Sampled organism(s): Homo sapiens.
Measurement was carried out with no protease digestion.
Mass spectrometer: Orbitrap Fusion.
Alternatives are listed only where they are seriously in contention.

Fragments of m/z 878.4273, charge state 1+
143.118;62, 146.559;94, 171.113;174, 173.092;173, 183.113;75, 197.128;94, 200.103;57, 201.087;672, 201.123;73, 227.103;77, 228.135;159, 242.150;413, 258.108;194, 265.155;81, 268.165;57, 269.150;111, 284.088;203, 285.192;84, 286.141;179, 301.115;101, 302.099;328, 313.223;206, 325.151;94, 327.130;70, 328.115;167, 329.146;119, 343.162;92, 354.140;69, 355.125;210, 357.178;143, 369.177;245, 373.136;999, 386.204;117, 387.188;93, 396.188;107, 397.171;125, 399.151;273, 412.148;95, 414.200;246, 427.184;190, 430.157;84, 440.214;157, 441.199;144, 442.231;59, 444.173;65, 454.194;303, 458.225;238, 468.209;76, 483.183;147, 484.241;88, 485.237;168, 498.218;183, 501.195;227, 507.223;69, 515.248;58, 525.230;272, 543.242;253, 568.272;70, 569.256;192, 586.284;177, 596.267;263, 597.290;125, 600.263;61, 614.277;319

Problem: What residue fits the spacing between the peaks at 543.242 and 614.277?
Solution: Observed difference: 71.035. Matching residue: alanine (A). Residue mass: 71.037.

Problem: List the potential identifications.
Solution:
* AEGDIGAVF (prob. 0.99)

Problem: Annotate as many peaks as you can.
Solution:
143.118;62 none, 146.559;94 none, 171.113;174 none, 173.092;173 a2, 183.113;75 none, 197.128;94 none, 200.103;57 none, 201.087;672 b2, 201.123;73 none, 227.103;77 none, 228.135;159 int GAV, 242.150;413 int IGA, 258.108;194 b3, 265.155;81 y2, 268.165;57 none, 269.150;111 none, 284.088;203 int EGD-H2O, 285.192;84 none, 286.141;179 int GDI, 301.115;101 none, 302.099;328 int EGD, 313.223;206 none, 325.151;94 none, 327.130;70 none, 328.115;167 none, 329.146;119 none, 343.162;92 int GDIG, 354.140;69 none, 355.125;210 b4-H2O, 357.178;143 int DIGA, 369.177;245 none, 373.136;999 b4, 386.204;117 none, 387.188;93 none, 396.188;107 none, 397.171;125 none, 399.151;273 none, 412.148;95 none, 414.200;246 none, 427.184;190 none, 430.157;84 none, 440.214;157 none, 441.199;144 none, 442.231;59 none, 444.173;65 none, 454.194;303 none, 458.225;238 none, 468.209;76 b5-H2O, 483.183;147 none, 484.241;88 none, 485.237;168 none, 498.218;183 none, 501.195;227 none, 507.223;69 none, 515.248;58 a6, 525.230;272 b6-H2O, 543.242;253 b6, 568.272;70 none, 569.256;192 none, 586.284;177 a7, 596.267;263 b7-H2O, 597.290;125 none, 600.263;61 none, 614.277;319 b7

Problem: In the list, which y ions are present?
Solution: y2.